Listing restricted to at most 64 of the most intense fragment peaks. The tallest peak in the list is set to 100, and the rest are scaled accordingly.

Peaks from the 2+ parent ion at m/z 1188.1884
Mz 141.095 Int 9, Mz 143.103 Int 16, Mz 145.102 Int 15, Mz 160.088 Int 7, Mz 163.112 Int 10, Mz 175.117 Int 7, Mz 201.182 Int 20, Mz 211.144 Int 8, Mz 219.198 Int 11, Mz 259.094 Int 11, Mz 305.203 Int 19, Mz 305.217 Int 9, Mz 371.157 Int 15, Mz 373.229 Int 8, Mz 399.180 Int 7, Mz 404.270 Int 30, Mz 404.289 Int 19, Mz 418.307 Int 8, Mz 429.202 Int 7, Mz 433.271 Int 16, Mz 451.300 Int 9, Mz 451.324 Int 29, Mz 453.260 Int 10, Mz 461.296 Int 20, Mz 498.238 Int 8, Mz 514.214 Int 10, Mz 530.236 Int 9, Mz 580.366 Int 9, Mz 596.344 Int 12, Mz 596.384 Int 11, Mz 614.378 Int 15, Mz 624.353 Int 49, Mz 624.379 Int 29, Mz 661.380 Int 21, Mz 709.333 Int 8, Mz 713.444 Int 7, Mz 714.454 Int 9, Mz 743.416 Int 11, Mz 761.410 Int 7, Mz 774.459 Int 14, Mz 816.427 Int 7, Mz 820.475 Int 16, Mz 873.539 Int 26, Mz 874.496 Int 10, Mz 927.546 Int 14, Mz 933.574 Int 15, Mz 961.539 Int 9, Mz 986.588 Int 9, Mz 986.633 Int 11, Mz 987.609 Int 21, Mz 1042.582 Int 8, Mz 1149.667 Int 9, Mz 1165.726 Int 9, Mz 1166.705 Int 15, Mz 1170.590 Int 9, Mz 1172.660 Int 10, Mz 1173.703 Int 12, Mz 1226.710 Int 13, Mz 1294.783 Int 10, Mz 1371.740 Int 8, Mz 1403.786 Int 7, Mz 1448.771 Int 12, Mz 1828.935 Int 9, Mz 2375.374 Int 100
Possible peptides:
1) (itraq8)-VGYPVITDALDALYEK(itraq8) | firm
Mods: an iTRAQ 8-plex tag on the N-terminus and an iTRAQ 8-plex tag on K16
Elemental formula: C96[13C]14H175N23[15N]2O32
Calculated monoisotopic mass: 2374.3245 Da
Error: +15.9 ppm
Explained intensity: 24%
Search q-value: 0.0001
From protein: Dihydrolipoamide acetyltransferase component of pyruvate dehydrogenase complex (DS421_19g671500, A0A6B9VDK1)
Position in protein: 281-296
Fragment assignments:
| m/z | ion |
|---|---|
| 305.217 | intact tag |
| 404.289 | b1 |
| 451.324 | y1 |
| 461.296 | b2 |
| 580.366 | y2 |
| 596.384 | a3 |
| 624.379 | b3 |
| 743.416 | y3 |
| 820.475 | b5 |
| 927.546 | y5 |
| 933.574 | b6 |
| 1042.582 | y6 |
| 1149.667 | b8 |
| 1226.710 | y8 |
| 1448.771 | b11 |

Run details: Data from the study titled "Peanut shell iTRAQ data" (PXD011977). The sample comes from Arachis hypogaea. Conditions of this sample: run type: fraction series; material: shell; extract: high-pH reversed-phase peptide fraction; itraq channels: mixed treatment conditions. Proteins were proteolysed with trypsin. Source instrument: TripleTOF 5600.